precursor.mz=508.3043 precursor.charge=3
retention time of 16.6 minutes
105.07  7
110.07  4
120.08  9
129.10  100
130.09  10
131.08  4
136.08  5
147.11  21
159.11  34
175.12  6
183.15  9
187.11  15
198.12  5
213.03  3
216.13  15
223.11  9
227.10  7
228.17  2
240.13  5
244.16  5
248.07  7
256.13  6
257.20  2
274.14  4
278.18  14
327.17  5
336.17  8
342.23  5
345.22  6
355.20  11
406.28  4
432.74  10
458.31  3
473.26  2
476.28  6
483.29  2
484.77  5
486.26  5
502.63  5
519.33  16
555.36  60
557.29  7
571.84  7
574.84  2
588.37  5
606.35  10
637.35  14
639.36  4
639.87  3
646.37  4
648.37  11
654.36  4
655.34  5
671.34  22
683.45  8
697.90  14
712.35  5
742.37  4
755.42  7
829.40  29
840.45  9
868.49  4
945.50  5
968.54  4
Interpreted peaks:
m/z 175.12: y1
m/z 345.22: y3
m/z 458.31: y4
m/z 555.36: y5
m/z 278.18: y5++
m/z 683.45: y6
m/z 342.23: y6++
m/z 406.28: y7++
m/z 519.33: y9++
m/z 648.37: y11++
m/z 697.90: y12++
m/z 228.17: b2
m/z 486.26: b4
m/z 712.35: b6
m/z 840.45: b7
m/z 968.54: b8
m/z 484.77: b8++
m/z 574.84: y10-H2O++
m/z 639.36: y11-H2O++
m/z 502.63: precursor-NH3+++
m/z 355.20: internal-PEK
m/z 483.29: internal-PEKK
First choice: KVEEPEKKPLIGR
Certainty: 99%
Mods: none
Precursor mass error: +2.1 ppm
Share of listed intensity explained: 31%
Backbone bonds with an ion: 9 of 12
Taxon: Nasonia vitripennis
Observed mass: 1521.891 Da
Probably mixed in: SVSAPSGDAPK (2+), giving y1 147.11, b2 187.11, y2 244.16, b3 274.14, y7 671.34, y8 742.37, y9 829.40

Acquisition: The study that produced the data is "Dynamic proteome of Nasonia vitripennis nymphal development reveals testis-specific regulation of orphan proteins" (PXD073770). Sample origin: Nasonia vitripennis. Digestion: trypsin. MS instrument: Q Exactive HF.